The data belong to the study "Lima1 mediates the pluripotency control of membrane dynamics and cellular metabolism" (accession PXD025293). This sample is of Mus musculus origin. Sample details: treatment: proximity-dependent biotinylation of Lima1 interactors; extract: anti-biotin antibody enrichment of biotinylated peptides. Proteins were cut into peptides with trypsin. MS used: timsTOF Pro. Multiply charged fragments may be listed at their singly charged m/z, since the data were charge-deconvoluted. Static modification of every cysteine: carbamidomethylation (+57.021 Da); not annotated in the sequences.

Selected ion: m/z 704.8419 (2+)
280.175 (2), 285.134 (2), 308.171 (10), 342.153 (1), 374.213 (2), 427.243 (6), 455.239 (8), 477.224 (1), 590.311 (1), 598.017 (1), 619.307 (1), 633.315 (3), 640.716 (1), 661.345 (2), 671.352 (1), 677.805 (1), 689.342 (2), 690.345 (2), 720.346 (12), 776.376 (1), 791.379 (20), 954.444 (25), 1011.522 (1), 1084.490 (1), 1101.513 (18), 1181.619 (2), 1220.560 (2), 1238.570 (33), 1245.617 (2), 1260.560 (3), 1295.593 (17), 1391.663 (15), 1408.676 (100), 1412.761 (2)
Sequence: IGHFYASQMAQR
Estimated confidence: 0.99
Modifications: none | Precursor mass error: -1.8 ppm | Intensity explained: 89% | Protein: Insulin-like growth factor 2 mRNA-binding protein 1 (Igf2bp1, O88477) | Residues: 540-551 | Species: Mus musculus | Precursor neutral mass: 1407.669 Da | Specificity: one end was not made by the enzyme | Residues the ladder does not order: Q8-M9, A10-R12
Ions assigned:
a3 280.18
internal HF 285.13
b3 308.17
internal GHF 342.15
y3 374.21
a4 427.24
b4 455.24
y5 633.32
a6 661.35
b6 689.34
y6 720.35
b7 776.38
y7 791.38
y8 954.44
y9-NH3 1084.49
y9 1101.51
y10-H2O 1220.56
y10 1238.57
y11 1295.59
p 1408.68